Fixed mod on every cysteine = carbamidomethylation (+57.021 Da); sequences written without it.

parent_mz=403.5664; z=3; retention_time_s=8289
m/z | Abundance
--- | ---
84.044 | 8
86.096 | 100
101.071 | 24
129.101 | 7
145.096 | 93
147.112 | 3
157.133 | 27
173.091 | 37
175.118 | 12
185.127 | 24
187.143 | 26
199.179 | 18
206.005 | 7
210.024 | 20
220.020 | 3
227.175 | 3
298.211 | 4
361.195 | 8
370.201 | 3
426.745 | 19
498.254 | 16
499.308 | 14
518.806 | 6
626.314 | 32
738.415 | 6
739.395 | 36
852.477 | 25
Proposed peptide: TAALLLQHWR
Conf.: 99%
Other possibilities: n/a
Calculated mass: 1207.6826 Da
Intensity explained: 85%
Bonds covered: 7 of 9
Precursor neutral mass: 1207.677 Da
Order not shown by the fragments: T1-A2, A3-L4
Fragment matches: 84.044 (imm Q-17), 86.096 (imm L/I), 101.071 (imm Q), 145.096 (a(2)), 157.133 (AL-28 internal), 173.091 (b(2)), 175.118 (y(1)), 185.127 (AL internal), 199.179 (LL-28 internal), 227.175 (LL internal), 298.211 (ALL internal), 361.195 (y(2)), 370.201 (y(5)(2+)), 426.745 (y(6)(2+)), 498.254 (y(3)), 518.806 (y(8)(2+)), 626.314 (y(4)), 739.395 (y(5)), 852.477 (y(6))

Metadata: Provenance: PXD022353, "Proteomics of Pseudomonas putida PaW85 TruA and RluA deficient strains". The sample was prepared from Pseudomonas putida KT2440. Sample conditions: strain: PaW85 (KT2440 isogenic); material: whole cells; genotype: wild type; medium: M9 glucose + casamino acids; time: mid-log phase. The proteins were cleaved with trypsin. Spectra from LTQ Orbitrap XL.